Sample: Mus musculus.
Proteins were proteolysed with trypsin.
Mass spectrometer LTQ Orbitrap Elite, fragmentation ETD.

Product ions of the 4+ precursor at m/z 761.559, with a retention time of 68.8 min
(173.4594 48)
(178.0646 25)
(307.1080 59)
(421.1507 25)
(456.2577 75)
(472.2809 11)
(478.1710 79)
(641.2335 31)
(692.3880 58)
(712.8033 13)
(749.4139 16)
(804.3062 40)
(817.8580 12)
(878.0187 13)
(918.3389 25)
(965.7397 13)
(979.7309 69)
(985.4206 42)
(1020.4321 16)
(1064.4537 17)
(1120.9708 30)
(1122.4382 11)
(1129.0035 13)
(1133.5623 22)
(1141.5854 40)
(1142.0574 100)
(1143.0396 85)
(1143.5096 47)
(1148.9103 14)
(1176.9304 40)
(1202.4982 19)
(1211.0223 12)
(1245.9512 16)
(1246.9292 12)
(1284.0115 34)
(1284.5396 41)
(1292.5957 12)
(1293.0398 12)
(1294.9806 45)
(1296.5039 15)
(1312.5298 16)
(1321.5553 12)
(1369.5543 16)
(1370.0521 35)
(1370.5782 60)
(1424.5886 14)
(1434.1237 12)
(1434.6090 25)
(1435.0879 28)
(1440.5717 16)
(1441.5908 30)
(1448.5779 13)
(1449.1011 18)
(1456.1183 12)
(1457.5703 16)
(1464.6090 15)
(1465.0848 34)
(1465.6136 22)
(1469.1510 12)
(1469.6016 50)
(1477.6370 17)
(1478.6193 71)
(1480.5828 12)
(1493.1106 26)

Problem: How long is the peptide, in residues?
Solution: Number of residues: 25.

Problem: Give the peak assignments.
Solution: z4 = 456.2577, z6 +HV = 692.3880, z7 +G = 749.4139, z17(2+) = 1020.4321, z19(2+) +NS = 1120.9708, z20(2+) +Y = 1202.4982, z21(2+) +Y = 1284.0115, z22(2+) +G = 1312.5298, z23(2+) +N = 1369.5543, c1 +C(+57.02) = 178.0646, c2 +E = 307.1080, c3 +N = 421.1507, c4 +G = 478.1710, c5 +Y = 641.2335, c6 +Y = 804.3062, c7 +N = 918.3389, c19(2+) = 1176.9304, c21(2+) +HV = 1294.9806, c24(2+) +DPI = 1457.5703, z23(2+)+i = 1370.0521

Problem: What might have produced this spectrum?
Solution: C(+57.02)ENGYYNSDSIC(+57.02)TQC(+57.02)EC(+57.02)HGHVDPIK
Confidence: 99%

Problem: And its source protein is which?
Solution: Multiple epidermal growth factor-like domains protein 9 (Megf9, Q8BH27), residues 384 to 408.

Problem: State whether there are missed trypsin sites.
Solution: No missed sites.

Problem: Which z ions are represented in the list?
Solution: z4, z6, z7, z17, z19, z20, z21, z22 and z23.

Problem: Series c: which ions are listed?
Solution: c1, c2, c3, c4, c5, c6, c7, c19, c21 and c24.